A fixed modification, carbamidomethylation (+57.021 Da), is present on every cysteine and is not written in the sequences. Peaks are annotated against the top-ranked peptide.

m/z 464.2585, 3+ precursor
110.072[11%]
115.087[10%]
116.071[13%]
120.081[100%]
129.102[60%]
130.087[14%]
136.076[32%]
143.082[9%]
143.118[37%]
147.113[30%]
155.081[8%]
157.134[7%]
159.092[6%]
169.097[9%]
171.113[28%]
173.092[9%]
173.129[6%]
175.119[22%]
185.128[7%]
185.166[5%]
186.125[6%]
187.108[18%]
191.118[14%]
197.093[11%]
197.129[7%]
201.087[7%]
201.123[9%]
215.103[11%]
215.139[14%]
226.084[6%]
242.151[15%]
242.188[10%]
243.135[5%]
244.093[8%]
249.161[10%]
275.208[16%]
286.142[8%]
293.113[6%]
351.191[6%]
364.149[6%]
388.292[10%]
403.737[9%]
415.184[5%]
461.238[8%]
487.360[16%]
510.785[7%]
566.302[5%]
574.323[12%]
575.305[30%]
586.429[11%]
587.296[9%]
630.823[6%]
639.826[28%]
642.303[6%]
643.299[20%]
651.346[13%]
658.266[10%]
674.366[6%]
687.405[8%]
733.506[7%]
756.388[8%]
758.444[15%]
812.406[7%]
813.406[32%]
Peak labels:
147.113 y1
275.208 y2
388.292 y3
487.360 y4
586.429 y5
215.103 b2
286.142 b3
415.184 b4
658.266 b6
129.102 y1-H2O
130.087 y1-NH3
197.093 b2-H2O
116.071 a1
187.108 a2
120.081 immonium F
What it could be:
  (ac)-TAAENEFVVLKK (prob. 0.85)
Mods: acetylation on the N-terminus
Formula: C63H103N15O20
Error: +2.4 ppm
Explained intensity: 37%
Bond coverage: 9 of 11
Precursor neutral mass: 1389.754 Da

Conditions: Sampled organism(s): Homo sapiens. The sample: material: integrin adhesion complexes from keratinocytes; time: 72 h culture; extract: DTBP-crosslinked integrin adhesion complex isolation, in-gel trypsin digestion. Protein digestion was performed with trypsin. The measurements were made on Q Exactive HF.